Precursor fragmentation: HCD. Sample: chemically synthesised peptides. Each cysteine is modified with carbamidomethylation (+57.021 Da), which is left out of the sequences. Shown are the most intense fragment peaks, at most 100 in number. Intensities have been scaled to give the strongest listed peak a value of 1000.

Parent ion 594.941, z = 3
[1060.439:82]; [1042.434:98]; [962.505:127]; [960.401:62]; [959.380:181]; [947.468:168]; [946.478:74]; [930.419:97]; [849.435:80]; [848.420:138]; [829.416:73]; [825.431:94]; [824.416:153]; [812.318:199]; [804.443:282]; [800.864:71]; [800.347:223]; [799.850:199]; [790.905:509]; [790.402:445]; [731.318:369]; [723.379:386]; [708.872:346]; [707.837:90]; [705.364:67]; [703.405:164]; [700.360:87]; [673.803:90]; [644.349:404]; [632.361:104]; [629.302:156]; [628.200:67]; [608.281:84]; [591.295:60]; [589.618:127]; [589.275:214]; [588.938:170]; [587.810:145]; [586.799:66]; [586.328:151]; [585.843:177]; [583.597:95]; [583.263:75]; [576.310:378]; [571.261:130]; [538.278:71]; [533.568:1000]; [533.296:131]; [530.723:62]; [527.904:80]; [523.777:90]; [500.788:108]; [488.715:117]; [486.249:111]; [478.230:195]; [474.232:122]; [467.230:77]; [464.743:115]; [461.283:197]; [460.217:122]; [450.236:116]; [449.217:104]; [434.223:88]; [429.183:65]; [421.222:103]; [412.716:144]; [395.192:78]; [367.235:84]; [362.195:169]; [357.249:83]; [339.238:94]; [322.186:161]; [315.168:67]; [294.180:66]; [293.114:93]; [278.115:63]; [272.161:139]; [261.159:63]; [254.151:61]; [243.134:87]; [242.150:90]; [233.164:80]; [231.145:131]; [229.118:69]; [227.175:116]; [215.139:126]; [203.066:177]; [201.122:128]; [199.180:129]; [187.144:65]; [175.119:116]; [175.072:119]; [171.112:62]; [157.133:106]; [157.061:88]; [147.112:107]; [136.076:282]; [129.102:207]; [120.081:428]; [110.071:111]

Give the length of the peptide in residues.
15 residues in total.

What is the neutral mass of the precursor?
1781.801 Da, from (m/z − 1.00728) × 3.

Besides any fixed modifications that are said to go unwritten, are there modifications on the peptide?
No modifications to list.

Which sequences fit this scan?
1) ALHDMEDFTFDGTKR (high, 99%)

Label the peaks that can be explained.
  533.568 y13+++
  120.081 immonium F
  723.379 y6
  576.310 y5
  731.318 y12++
  800.347 y13++ M+1
  589.275 prec-NH3+++
  799.850 y13++
  812.318 b7
  461.283 y4
  959.380 b8
  588.938 prec-H2O+++
  362.195 y6++
  322.186 b3
  824.416 y7
  412.716 y7++
  231.145 y4++
  571.261 y14+++
  175.119 y1
  486.249 y8++
  110.071 immonium H
  157.133 a2
  1042.434 b9-H2O
  673.803 y11++
  608.281 y10++
  1060.439 b9
  705.364 y6-H2O
  530.723 b9++